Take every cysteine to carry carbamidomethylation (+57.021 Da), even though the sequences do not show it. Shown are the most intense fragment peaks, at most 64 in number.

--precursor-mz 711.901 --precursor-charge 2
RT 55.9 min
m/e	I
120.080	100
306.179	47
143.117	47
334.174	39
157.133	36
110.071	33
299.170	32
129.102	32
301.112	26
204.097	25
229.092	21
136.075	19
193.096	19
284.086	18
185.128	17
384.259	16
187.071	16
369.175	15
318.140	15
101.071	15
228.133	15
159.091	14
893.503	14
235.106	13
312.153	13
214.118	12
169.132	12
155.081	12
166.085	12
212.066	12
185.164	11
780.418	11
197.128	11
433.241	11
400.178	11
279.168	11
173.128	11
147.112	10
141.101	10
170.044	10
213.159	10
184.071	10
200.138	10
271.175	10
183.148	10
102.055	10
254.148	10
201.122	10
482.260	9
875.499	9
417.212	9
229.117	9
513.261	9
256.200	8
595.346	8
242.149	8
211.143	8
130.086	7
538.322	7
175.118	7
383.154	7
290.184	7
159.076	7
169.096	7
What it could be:
* ALGGIGPVDLLVNNA | very high, 99%
Modified residues: none; Matched intensity: 30%; Precursor neutral mass: 1421.787 Da; Residues whose order the peaks leave open: A1-L2, I5-D9, N14-A15
Peak identities: 157.133 (a2), 185.128 (b2), 187.071 (y2-NH3), 204.097 (y2), 228.133 (int. LGG), 242.149 (b3), 254.148 (int. GPV), 271.175 (a4), 299.170 (b4), 301.112 (y3-NH3), 312.153 (int. PVD), 318.140 (y3), 369.175 (int. GPVD), 400.178 (y4-NH3), 417.212 (y4), 513.261 (y5-NH3), 538.322 (int. PVDLL), 780.418 (b9), 875.499 (b10-H2O), 893.503 (b10)

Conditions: Sample details: genotype: wild type; material: lung. Digestion: trypsin. Frag. method: HCD.